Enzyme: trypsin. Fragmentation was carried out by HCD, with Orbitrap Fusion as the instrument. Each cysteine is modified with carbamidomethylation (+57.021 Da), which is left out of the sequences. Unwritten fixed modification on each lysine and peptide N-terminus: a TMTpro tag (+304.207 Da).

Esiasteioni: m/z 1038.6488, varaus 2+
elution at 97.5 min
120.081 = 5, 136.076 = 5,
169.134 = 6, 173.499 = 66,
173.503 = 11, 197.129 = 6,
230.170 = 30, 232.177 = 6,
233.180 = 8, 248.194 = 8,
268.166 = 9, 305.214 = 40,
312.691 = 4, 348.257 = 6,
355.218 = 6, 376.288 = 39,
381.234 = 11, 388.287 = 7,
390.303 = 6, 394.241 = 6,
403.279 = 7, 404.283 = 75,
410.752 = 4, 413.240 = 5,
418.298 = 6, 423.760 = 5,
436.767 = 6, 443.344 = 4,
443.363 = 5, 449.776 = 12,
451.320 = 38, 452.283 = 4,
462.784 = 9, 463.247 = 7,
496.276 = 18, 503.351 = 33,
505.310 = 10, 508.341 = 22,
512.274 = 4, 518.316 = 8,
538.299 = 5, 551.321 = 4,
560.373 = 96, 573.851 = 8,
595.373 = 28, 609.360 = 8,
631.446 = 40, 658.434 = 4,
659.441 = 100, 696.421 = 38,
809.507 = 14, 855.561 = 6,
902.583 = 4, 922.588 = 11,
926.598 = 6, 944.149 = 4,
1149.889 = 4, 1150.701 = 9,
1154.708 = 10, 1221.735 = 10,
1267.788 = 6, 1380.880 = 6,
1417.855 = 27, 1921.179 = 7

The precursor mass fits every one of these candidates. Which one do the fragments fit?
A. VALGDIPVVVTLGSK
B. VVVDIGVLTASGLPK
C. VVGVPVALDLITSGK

Answer C: VVGVPVALDLITSGK. Matched b and y ions per candidate: 5 for A, 4 for B and 18 for C.

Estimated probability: 99%
Annotation: 659.441 (b4); 560.373 (b3); 404.283 (b1); 631.446 (a4); 305.214 (whole tag); 376.288 (a1); 696.421 (y4); 451.320 (y1); 503.351 (b2); 595.373 (y3); 1417.855 (y11); 508.341 (y2); 496.276 (int PVALD); 809.507 (y5); 922.588 (y6); 1154.708 (b9); 1221.735 (y9); 1150.701 (y8); 268.166 (int PVA); 609.360 (int PVALDL); 855.561 (b6); 926.598 (b7); 169.134 (int VP-CO); 1380.880 (b11); 1267.788 (b10); 197.129 (int VP); 413.240 (int ALDL)